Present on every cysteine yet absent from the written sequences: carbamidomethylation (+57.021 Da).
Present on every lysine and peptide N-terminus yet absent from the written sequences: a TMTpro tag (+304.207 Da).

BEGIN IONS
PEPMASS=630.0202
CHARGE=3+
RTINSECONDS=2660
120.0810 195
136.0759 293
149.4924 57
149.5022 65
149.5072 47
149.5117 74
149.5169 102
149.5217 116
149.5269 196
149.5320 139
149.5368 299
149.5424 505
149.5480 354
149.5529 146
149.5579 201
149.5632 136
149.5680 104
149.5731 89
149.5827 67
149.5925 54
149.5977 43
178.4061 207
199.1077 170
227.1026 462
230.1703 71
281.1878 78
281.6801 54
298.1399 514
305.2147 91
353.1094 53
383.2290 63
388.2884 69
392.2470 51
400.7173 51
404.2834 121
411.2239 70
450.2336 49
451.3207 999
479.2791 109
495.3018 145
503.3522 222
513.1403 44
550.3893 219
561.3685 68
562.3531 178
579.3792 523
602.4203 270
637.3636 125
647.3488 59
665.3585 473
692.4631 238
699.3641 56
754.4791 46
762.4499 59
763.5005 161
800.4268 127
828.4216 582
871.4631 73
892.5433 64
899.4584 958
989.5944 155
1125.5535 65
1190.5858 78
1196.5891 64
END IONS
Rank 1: SSWYAPEALQK, 99%
Elemental formula: C75[13C]14H136N16[15N]4O24
Calculated mass: 1887.0387 Da
Precursor mass error: +0.0 ppm
Backbone bonds with an ion: 10 of 10
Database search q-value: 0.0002
Taxon: Homo sapiens
Measured neutral mass: 1887.039 Da
Peptide ends: one end was not made by the enzyme
Order not shown by the fragments: none
Fragment ions:
| m/z | ion |
|---|---|
| 136.0759 | immonium Y |
| 199.1077 | int. PE-CO |
| 227.1026 | int. PE |
| 281.6801 | y2-NH3++ |
| 298.1399 | int. APE |
| 305.2147 | whole tag |
| 392.2470 | b1 |
| 411.2239 | int. PEAL |
| 451.3207 | y1 |
| 479.2791 | b2 |
| 495.3018 | y6++ |
| 561.3685 | y2-H2O |
| 562.3531 | y2-NH3 |
| 579.3792 | y2 |
| 637.3636 | a3 |
| 647.3488 | b3-H2O |
| 665.3585 | b3 |
| 692.4631 | y3 |
| 763.5005 | y4 |
| 800.4268 | a4 |
| 828.4216 | b4 |
| 871.4631 | a5 |
| 892.5433 | y5 |
| 899.4584 | b5 |
| 989.5944 | y6 |
| 1125.5535 | b7 |
| 1196.5891 | b8 |

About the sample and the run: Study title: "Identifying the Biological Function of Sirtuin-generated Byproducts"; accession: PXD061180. Sample origin: Homo sapiens. Sample conditions: strain: HCT116; material: cell lysate; extract: soluble fraction after 48-58 °C heat gradient; multiplexed treatments: water control, O-acetyl-ADP-ribose, ADP-ribose, nicotinamide, NAD, AMP (1 mM each). Proteins were cut into peptides with trypsin. The fragmentation method was HCD, and the measurements were made on Orbitrap Fusion Lumos.